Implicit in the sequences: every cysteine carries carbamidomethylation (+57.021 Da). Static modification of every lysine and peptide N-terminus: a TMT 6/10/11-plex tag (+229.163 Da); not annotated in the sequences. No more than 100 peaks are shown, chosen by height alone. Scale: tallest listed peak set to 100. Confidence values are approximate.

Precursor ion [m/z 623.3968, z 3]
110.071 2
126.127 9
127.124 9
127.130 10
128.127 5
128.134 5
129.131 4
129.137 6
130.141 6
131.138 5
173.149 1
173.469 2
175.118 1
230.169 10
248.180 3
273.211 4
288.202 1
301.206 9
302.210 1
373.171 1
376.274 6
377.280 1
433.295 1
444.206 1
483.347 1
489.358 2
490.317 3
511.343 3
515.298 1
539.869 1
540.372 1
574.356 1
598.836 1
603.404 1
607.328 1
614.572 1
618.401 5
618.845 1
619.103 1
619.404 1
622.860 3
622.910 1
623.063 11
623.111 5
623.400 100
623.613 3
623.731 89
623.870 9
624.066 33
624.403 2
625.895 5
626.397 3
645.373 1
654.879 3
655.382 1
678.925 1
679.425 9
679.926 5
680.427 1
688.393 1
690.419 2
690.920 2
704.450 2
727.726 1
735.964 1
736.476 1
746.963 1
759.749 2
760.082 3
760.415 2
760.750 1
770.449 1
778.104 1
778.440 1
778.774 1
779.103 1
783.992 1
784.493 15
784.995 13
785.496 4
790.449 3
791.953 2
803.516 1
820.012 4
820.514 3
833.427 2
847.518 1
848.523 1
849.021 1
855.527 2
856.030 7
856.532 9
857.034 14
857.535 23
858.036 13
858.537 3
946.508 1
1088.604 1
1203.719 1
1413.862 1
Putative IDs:
  APLPLKGDEIK (0.99)
Modifications: only the fixed ones
Calculated monoisotopic mass: 1867.1751 Da
Precursor mass error: -3.5 ppm
Share of listed intensity explained: 70%
Bonds covered: 8 of 10
Protein: Mannan endo-1,6-alpha-mannosidase (CTHT_0038550, G0S8L9)
Position in protein: 391-401
Residues the ladder does not order: P4-L5, G7-D8
Fragment matches: 623.400: parent^3, 623.731: parent^3 M+1, 624.066: parent^3 M+2, 784.493: y10^2, 784.995: y10^2 M+1, 230.169: cleaved tag, 127.130: reporter ion, 679.425: y8^2, 126.127: reporter ion, 301.206: b1, 127.124: reporter ion, 129.137: reporter ion, 376.274: y1, 130.141: reporter ion, 679.926: y8^2 M+1, 625.895: b8^2, 131.138: reporter ion, 618.401: y3, 128.134: reporter ion, 128.127: reporter ion, 129.131: reporter ion, 785.496: y10^2 M+2, 273.211: a1, 790.449: y5, 626.397: b8^2 M+1, 511.343: b3, 624.403: parent^3 M+3, 489.358: y2, 690.419: b9^2, 690.920: b9^2 M+1, 680.427: y8^2 M+2, 539.869: b6^2, 619.404: y3 M+1, 574.356: y6^2, 302.210: b1 M+1, 735.964: y9^2, 746.963: b10^2, 540.372: b6^2 M+1, 483.347: a3, 377.280: y1 M+1

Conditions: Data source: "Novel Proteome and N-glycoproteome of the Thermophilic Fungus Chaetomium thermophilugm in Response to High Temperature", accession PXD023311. Species: Thermochaetoides thermophila. Experimental condition: strain: CGMCC 3.17990; material: mycelium; medium: CCM medium; time: 3 days growth; temperature: 30, 50 and 55 °C mixed in one TMT set; fraction: 11. The proteins underwent trypsin digestion. Spectra from Q Exactive Plus, fragmentation method HCD.